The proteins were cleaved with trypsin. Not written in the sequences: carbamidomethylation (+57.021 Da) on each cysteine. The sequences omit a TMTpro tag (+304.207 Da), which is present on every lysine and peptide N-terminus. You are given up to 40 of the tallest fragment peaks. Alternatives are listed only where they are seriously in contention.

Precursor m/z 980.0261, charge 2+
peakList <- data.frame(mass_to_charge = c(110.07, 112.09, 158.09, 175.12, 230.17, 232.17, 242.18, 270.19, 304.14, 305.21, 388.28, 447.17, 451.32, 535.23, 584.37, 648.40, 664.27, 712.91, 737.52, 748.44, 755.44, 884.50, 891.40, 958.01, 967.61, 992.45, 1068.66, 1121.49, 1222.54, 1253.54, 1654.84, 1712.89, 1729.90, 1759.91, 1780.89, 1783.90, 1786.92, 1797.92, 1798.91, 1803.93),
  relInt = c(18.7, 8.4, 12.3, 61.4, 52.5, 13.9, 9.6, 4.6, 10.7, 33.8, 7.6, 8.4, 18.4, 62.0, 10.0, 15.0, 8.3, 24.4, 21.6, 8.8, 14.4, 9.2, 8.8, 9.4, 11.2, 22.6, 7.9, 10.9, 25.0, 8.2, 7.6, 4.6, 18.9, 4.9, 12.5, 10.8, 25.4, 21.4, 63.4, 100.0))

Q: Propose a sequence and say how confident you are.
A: KTETVQEACER, probability 0.99

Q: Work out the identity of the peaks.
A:
175.12,y1
535.23,y4
664.27,y5
891.40,y7
992.45,y8
1121.49,y9
1222.54,y10
737.52,b1
967.61,b3
1068.66,b4
584.37,b5++
648.40,b6++
712.91,b7++
748.44,b8++
158.09,y1-NH3
447.17,y3-NH3
112.09,immonium R-NH3
305.21,cleaved tag

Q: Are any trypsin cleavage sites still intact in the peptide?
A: Yes: after K1 (1 in all).